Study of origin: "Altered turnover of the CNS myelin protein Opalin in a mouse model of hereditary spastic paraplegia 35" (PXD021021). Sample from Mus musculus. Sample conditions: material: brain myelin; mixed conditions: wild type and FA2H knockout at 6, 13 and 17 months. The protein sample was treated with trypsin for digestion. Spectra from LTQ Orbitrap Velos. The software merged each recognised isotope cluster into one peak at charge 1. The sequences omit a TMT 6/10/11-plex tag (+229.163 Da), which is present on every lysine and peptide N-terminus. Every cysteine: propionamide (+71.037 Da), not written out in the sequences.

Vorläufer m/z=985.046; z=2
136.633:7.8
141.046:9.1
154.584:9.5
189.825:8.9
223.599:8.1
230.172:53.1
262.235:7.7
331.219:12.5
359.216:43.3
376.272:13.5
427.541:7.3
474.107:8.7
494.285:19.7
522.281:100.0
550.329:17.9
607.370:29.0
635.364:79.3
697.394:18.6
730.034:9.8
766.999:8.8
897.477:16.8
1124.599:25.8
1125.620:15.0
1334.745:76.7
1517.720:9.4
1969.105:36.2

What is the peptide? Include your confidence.
EYLPIGGLAEFCK, 0.99

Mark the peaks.
mz,ion
230.172,tag ion
331.219,a1
359.216,b1
494.285,a2
522.281,b2
550.329,y2
607.370,a3
635.364,b3
697.394,y3
897.477,y5
1124.599,y8
1334.745,y10
1969.105,parent

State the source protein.
Aspartate aminotransferase, mitochondrial (Got2, P05202), residues 95 to 107.

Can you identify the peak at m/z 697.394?
The ion y3 gives the peak at m/z 697.394; it corresponds to the last 3 residues (FCK), charge 1+.

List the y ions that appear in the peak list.
y2, y3, y5, y8 and y10.

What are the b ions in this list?
b1, b2 and b3.